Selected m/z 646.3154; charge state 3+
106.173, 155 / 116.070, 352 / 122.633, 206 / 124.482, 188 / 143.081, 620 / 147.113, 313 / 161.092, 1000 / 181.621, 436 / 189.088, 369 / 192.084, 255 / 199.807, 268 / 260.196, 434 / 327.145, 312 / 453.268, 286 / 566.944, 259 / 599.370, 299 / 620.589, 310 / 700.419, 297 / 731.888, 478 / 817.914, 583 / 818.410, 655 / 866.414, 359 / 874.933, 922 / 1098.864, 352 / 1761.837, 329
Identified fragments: 147.113 -> y(1) +K | 260.196 -> y(2) +L | 599.370 -> y(5) +PIE | 700.419 -> y(6) +T | 731.888 -> y(13) 2+ | 817.914 -> y(15) 2+ +GD | 874.933 -> y(16) 2+ +N | 189.088 -> b(2) +ST | 866.414 -> y(16)-NH3 2+ | 161.092 -> a(2) | 453.268 -> int(PIEL) | 818.410 -> y(15) 2+ iso1
First choice: STNGDSTSTEKETPIELK
Chance of being right: 90%
Mods: none | Monoisotopic mass: 1935.9273 Da | Error: -1.5 ppm | Cleavages seen: 7 of 17 | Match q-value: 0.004 | Observed mass: 1935.924 Da | Specificity: one end was not made by the enzyme | Residues whose order the peaks leave open: S1-T2, G4-D5, S6-E12, P14-E16

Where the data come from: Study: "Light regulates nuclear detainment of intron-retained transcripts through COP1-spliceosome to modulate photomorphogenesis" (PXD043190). Source organism: Arabidopsis thaliana. Sample conditions: genotype: DCS1 overexpression (YFP tag); treatment: immunoprecipitation bait DCS1 (YFP tag). Digested with trypsin. Instrument: Orbitrap Fusion; fragmentation: HCD.